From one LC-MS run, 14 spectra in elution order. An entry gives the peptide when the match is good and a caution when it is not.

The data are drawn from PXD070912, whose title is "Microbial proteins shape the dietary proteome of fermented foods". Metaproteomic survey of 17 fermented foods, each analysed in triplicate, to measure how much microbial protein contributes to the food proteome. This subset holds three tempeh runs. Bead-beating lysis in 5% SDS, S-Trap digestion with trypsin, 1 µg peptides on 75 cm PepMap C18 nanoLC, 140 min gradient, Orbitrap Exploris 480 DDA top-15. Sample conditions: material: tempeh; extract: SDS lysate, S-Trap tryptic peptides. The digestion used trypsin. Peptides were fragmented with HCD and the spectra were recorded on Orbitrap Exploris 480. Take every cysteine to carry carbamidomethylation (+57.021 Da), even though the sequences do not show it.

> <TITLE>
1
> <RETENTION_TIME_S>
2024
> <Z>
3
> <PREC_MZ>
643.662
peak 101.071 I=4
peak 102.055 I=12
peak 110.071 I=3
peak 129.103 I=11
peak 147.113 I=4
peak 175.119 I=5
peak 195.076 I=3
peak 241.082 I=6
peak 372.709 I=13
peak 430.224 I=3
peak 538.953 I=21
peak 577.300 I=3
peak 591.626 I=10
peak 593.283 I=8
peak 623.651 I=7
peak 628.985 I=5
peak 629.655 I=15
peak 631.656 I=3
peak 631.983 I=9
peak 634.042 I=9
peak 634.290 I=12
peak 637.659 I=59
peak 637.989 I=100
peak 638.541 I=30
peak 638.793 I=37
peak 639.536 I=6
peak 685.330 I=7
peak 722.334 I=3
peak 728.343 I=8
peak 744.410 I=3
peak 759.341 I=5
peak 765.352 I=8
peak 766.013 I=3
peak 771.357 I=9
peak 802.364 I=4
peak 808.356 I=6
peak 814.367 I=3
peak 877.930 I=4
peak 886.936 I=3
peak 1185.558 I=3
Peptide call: AQDTREAAARDAREAAAR 60%
Assigned peaks:
ion	m/z
imm. Q	101.071
imm. E	102.055
y(1)	175.119
y(7)++	372.709
y(8)++	430.224
y(15)+++	538.953
b(11)++	593.283
precursor-H2O+++	637.659
precursor-NH3+++	637.989
y(7)	744.410
b(17)++	877.930
b(11)	1185.558

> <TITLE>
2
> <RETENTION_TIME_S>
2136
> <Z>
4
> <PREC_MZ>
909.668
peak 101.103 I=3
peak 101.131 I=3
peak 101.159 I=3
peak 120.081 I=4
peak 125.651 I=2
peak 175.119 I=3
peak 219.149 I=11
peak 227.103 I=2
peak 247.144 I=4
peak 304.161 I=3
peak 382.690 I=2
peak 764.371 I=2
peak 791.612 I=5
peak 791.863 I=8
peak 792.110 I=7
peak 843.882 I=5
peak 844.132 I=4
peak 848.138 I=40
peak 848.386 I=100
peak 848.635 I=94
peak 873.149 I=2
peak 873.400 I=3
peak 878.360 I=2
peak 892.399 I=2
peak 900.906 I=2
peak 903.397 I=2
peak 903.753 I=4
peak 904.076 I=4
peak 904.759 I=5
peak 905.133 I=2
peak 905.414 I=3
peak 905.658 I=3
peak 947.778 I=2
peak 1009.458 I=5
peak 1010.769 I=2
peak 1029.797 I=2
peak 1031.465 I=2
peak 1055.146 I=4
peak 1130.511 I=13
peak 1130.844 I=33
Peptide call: FVPEHGEQQHEEEEREREHPQPHPPHEER 90%
Chemical formula: C154H223N51O53
Calculated mass: 3634.6322 Da
Explained intensity: 82%
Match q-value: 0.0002
Assigned peaks:
ion	m/z
imm. F	120.081
y(1)	175.119
a(2)	219.149
b(2)	247.144
y(2)	304.161
y(6)++	382.690
y(6)	764.371
y(27)++++	848.138
y(27)++++ M+1	848.386
y(27)++++ M+2	848.635
y(21)+++	904.759
precursor-NH3++++	905.414
precursor-NH3++++ M+1	905.658
y(24)+++	1009.458
y(25)+++	1055.146
y(27)+++	1130.511
y(27)+++ M+1	1130.844

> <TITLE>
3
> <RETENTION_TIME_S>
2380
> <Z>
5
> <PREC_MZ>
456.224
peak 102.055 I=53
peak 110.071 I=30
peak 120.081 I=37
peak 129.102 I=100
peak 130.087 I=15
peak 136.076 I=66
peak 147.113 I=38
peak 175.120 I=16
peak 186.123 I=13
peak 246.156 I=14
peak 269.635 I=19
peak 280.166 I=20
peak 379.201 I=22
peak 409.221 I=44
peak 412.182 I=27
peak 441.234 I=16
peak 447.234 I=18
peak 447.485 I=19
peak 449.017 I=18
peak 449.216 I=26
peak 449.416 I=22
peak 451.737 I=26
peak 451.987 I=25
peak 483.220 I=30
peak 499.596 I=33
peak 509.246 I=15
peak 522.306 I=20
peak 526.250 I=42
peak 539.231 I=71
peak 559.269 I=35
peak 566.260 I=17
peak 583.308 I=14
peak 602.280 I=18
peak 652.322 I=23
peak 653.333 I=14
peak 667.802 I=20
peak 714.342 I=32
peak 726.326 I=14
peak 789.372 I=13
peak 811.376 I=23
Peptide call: EGKDATVNKMGEYKDYTAEK 90%
Chemical formula: C97H153N25O36S
Calculated mass: 2276.0631 Da
Explained intensity: 42%
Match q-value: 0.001
Assigned peaks:
ion	m/z
a(1)	102.055
y(1)-H2O	129.102
y(1)-NH3	130.087
imm. Y	136.076
y(1)	147.113
b(4)-H2O	412.182
b(5)-H2O	483.220
y(8)++	509.246
y(13)+++	526.250
y(14)+++	559.269
b(6)	602.280
y(11)++	667.802
y(6)	726.326

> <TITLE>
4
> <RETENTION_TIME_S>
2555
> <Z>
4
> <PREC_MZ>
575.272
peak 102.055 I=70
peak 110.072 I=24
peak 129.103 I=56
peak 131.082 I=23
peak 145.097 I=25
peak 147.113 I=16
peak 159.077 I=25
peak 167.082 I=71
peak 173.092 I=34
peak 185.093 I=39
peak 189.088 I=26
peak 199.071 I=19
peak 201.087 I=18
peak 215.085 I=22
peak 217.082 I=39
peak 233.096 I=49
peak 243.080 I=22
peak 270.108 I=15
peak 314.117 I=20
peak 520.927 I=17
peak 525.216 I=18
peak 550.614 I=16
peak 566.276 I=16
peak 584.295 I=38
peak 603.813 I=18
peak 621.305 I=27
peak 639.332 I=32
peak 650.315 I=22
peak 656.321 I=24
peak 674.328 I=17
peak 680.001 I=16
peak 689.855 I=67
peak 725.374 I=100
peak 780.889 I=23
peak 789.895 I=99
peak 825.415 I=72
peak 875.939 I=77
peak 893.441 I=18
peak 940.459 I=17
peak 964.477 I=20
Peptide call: EMASETAEATANKAGEMKEATK 99%
Chemical formula: C92H156N26O38S2
Calculated mass: 2297.0515 Da
Explained intensity: 79%
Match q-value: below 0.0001
Assigned peaks:
ion	m/z
a(1)	102.055
y(1)-H2O	129.103
int AS-CO	131.082
int TA-CO	145.097
y(1)	147.113
int AS	159.077
int TA	173.092
int SE-CO	189.088
int SE-H2O	199.071
int AE	201.087
int SE	217.082
a(2)	233.096
b(2)-H2O	243.080
b(3)-H2O	314.117
y(16)+++	550.614
y(17)+++	584.295
y(11)++	603.813
y(12)++	639.332
y(19)+++	656.321
y(20)+++	680.001
y(13)++	689.855
y(14)++	725.374
y(15)-H2O++	780.889
y(15)++	789.895
y(16)++	825.415
y(17)++	875.939
y(8)	893.441
y(18)++	940.459
y(9)	964.477

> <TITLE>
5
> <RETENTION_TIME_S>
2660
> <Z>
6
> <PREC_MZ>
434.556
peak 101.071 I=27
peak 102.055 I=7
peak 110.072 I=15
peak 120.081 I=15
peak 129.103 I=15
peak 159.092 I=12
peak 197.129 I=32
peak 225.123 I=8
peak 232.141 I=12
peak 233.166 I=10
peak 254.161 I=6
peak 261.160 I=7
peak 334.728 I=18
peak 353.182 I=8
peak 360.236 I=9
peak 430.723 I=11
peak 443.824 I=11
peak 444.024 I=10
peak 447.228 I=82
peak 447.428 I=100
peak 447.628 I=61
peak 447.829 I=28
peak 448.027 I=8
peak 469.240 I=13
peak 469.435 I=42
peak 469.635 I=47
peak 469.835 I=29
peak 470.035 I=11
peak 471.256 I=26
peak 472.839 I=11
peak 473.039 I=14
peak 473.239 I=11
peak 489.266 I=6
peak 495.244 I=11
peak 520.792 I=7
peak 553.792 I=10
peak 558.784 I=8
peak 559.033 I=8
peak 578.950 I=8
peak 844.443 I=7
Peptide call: ELQPRPFPRPEEHEGEQWKGR 90%
Chemical formula: C115H172N36O34
Calculated mass: 2601.2837 Da
Explained intensity: 18%
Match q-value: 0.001
Assigned peaks:
ion	m/z
imm. Q	101.071
a(1)	102.055
imm. H	110.072
imm. F	120.081
imm. W	159.092
b(2)-H2O	225.123
y(2)	232.141
b(3)-H2O	353.182
y(3)	360.236
y(7)++	430.723
y(8)++	495.244
y(14)+++	578.950

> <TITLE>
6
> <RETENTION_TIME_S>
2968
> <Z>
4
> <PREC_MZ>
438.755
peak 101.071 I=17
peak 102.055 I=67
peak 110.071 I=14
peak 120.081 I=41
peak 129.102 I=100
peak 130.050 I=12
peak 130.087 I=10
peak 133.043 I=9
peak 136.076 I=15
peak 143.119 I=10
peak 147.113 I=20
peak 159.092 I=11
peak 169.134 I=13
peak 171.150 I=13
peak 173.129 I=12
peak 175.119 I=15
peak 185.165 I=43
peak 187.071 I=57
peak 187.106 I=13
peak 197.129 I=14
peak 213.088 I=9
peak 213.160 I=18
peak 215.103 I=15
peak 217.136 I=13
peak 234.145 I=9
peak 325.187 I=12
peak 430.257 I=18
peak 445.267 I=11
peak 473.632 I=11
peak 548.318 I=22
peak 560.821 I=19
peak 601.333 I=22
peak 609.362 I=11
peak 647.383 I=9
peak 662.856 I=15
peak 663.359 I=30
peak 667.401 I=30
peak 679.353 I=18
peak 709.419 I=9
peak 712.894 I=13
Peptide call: VDVKKPDVKPVQITEG 60%
Assigned peaks:
ion	m/z
imm. Q	101.071
imm. E	102.055
y(2)-H2O	187.071
a(2)	187.106
b(2)	215.103
b(12)+++	445.267
b(6)	667.401

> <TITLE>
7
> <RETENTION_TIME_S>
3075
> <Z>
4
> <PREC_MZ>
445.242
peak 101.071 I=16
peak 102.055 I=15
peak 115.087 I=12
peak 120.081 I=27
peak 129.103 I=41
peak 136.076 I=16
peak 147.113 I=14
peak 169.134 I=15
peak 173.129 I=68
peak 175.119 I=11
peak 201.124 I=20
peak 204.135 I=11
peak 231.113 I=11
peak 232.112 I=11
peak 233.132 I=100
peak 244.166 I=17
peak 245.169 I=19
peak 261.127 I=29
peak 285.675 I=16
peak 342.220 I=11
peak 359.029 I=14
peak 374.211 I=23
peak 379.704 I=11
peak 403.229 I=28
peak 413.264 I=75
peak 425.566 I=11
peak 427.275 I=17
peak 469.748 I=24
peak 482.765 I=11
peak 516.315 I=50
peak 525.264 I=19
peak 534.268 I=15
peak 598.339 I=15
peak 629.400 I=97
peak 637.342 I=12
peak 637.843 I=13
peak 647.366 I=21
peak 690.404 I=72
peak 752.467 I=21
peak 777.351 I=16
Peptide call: CVKPLLEYQACIKR 90%
Chemical formula: C78H132N22O21S2
Calculated mass: 1776.9379 Da
Explained intensity: 17%
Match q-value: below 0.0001
Assigned peaks:
ion	m/z
imm. Q	101.071
imm. E	102.055
imm. Y	136.076
y(1)	175.119
a(2)	232.112
y(6)-NH3++	379.704
y(7)++	469.748
y(8)-H2O++	525.264
y(8)++	534.268
b(5)	598.339
y(5)	647.366

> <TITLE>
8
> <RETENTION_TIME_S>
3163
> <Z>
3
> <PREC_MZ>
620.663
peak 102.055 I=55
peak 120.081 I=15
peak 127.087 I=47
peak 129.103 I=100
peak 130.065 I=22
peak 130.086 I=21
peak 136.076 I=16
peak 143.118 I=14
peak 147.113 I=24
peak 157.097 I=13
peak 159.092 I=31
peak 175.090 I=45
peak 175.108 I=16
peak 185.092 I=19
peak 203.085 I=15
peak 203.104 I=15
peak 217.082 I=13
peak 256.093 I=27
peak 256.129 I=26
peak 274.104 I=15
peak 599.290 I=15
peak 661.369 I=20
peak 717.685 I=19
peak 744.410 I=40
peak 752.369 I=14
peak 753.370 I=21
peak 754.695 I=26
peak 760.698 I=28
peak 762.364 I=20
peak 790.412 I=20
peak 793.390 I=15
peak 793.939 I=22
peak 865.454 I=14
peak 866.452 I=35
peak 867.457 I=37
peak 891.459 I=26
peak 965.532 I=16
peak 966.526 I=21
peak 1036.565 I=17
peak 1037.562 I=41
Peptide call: DSAVGKLGELKESAADAAK 60%
Assigned peaks:
ion	m/z
imm. E	102.055
y(1)-H2O	129.103
y(1)-NH3	130.086
y(1)	147.113
b(3)-H2O	256.093
b(3)	274.104
y(15)++	744.410
y(8)	762.364
y(16)++	793.939

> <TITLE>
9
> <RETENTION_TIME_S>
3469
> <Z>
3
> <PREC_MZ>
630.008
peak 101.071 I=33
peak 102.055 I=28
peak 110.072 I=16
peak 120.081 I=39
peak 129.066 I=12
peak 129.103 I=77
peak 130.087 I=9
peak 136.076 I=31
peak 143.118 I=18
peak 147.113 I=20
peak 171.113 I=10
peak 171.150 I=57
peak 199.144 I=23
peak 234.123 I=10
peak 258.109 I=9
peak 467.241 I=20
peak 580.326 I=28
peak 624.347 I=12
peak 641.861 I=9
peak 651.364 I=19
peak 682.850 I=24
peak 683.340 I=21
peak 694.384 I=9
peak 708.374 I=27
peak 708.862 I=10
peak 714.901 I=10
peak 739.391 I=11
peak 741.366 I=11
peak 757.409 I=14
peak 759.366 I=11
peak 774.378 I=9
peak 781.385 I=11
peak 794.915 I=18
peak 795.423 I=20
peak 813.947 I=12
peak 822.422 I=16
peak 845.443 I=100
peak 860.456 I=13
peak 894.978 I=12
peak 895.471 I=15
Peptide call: VVTCLRQPSQGPTFGIK 90%
Chemical formula: C83H138N24O24S
Calculated mass: 1887.0037 Da
Explained intensity: 51%
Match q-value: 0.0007
Assigned peaks:
ion	m/z
imm. Q	101.071
imm. F	120.081
y(1)-H2O	129.103
y(1)-NH3	130.087
y(1)	147.113
a(2)	171.150
b(2)	199.144
y(13)++	714.901
y(14)++	794.915
y(14)++ M+1	795.423
y(15)++	845.443
y(16)++	894.978
y(16)++ M+1	895.471
Apparently also in the isolation window: RFYLAGNQEQEFLKYQQEQGGHQSQK (5+, m/z 629.11): b(3) 467.241, b(4) 580.326, b(5) 651.364, y(7) 741.366, b(7) 822.422

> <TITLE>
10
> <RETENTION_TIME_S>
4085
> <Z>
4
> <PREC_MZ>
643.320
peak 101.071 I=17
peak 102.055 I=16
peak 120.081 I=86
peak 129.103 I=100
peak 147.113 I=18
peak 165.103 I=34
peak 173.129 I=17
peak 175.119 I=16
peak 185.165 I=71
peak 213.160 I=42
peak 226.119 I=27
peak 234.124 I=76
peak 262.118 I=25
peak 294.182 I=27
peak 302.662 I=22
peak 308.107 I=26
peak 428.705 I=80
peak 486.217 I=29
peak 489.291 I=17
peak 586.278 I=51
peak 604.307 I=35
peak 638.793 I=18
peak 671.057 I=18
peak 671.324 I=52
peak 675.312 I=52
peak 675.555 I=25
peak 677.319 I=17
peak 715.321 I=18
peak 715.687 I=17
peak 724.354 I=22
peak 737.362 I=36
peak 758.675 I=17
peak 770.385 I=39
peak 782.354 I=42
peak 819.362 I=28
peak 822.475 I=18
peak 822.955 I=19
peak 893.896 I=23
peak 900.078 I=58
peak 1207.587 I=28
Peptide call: NFVSEKVNDMAKPEASVTDVDFK 90%
Chemical formula: C112H176N28O39S
Calculated mass: 2569.2370 Da
Explained intensity: 34%
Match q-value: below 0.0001
Assigned peaks:
ion	m/z
imm. E	102.055
imm. F	120.081
y(1)-H2O	129.103
y(1)	147.113
a(2)	234.124
b(2)	262.118
y(2)	294.182
y(6)	724.354
y(20)+++	737.362
y(21)+++	770.385
y(11)	1207.587

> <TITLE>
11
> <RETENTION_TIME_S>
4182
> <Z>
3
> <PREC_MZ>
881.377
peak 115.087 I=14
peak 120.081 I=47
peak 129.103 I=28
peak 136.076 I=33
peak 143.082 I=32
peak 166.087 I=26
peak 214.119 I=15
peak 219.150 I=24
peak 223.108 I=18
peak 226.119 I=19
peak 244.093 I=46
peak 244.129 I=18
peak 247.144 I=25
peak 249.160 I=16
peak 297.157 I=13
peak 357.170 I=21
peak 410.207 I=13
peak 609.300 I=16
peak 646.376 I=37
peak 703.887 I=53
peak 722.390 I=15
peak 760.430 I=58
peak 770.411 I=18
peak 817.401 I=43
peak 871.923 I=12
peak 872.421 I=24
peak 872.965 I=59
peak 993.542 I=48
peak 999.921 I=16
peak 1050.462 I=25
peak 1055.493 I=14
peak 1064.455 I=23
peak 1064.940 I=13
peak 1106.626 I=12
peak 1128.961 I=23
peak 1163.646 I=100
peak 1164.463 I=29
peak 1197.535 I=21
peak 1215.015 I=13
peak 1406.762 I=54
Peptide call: AAATAEEDDDDLDLFGDETEEDKK 90%
Chemical formula: C108H164N26O51
Calculated mass: 2641.1039 Da
Explained intensity: 30%
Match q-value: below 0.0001
Assigned peaks:
ion	m/z
a(2)	115.087
imm. F	120.081
y(1)-H2O	129.103
b(2)	143.082
b(3)	214.119
int AAT-H2O	226.119
int AAT	244.129
b(4)-H2O	297.157
y(17)++	999.921
y(9)	1050.462
y(18)++	1064.455
y(19)++	1128.961
y(20)++	1164.463
y(10)	1197.535
y(21)++	1215.015
Apparently also in the isolation window: NELDKGIGTIISSPYR (2+, m/z 881.97): b(2) 244.093, y(5) 609.300, y(6) 722.390, b(7) 770.411, y(9) 993.542, y(10) 1106.626, y(11) 1163.646, y(13) 1406.762

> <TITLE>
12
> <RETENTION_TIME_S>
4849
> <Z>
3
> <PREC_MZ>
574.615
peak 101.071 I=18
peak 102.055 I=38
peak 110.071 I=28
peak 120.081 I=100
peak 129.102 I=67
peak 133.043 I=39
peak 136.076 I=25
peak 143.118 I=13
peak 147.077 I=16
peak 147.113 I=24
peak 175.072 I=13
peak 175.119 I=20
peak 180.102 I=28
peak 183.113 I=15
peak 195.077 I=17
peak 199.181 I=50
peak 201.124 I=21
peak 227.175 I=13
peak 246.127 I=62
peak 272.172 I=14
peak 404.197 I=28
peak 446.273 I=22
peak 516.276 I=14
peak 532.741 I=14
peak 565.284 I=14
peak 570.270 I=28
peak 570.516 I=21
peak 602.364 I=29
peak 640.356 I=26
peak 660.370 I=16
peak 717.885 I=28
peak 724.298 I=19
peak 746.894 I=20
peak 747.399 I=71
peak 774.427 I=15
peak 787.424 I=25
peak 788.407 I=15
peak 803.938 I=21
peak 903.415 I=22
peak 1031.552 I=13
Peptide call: LM(+15.99)DLDSPFFNTLHR 90%
Chemical formula: C77H116N20O23S
Calculated mass: 1720.8243 Da
Explained intensity: 21%
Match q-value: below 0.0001
Assigned peaks:
ion	m/z
imm. H	110.071
imm. F	120.081
y(1)	175.119
y(8)++	516.276
y(5)	640.356
y(6)	787.424
y(8)	1031.552

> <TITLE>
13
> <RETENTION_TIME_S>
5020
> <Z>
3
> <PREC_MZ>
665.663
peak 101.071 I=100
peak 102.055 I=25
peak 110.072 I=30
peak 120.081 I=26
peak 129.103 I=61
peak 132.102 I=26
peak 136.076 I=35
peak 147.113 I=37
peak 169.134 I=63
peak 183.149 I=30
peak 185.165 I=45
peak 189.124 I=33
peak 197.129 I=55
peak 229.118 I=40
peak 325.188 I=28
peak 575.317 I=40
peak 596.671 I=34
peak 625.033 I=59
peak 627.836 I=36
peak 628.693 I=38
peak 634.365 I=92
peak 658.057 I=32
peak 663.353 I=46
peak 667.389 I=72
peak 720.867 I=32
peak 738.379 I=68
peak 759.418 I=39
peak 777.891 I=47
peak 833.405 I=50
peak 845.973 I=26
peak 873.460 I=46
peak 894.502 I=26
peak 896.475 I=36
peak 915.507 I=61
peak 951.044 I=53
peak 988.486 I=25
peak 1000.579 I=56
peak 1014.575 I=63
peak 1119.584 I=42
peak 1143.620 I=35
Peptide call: SVQDLGADTEQIYAITDR 60%
Assigned peaks:
ion	m/z
imm. Q	101.071
imm. E	102.055
imm. Y	136.076
y(5)	575.317
y(6)	738.379

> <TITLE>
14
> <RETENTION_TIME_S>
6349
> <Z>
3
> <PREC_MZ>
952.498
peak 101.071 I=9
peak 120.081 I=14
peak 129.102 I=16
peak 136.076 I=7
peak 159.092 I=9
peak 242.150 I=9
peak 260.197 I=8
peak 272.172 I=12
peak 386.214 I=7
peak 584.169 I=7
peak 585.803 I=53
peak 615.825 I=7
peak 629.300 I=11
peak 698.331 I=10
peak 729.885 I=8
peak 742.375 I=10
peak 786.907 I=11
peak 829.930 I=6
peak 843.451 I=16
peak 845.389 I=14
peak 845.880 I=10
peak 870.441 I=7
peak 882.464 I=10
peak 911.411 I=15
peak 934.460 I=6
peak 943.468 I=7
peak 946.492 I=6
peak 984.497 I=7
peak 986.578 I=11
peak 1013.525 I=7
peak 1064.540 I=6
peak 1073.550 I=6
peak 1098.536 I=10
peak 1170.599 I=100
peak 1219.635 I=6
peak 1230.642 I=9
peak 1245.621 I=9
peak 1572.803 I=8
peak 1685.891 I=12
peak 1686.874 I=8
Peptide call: GILQPHNLIDELDNIPGDDQAIVDLK 90%
Chemical formula: C125H203N33O43
Calculated mass: 2854.4713 Da
Explained intensity: 57%
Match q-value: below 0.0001
Assigned peaks:
ion	m/z
imm. Q	101.071
y(1)-H2O	129.102
int LQ	242.150
y(2)	260.197
y(11)++	585.803
b(11)++	615.825
b(13)++	729.885
b(14)++	786.907
b(15)++	843.451
precursor-H2O+++	946.492
b(9)	986.578
y(10)	1073.550
y(11)	1170.599
b(11)	1230.642
b(14)	1572.803
b(15)	1685.891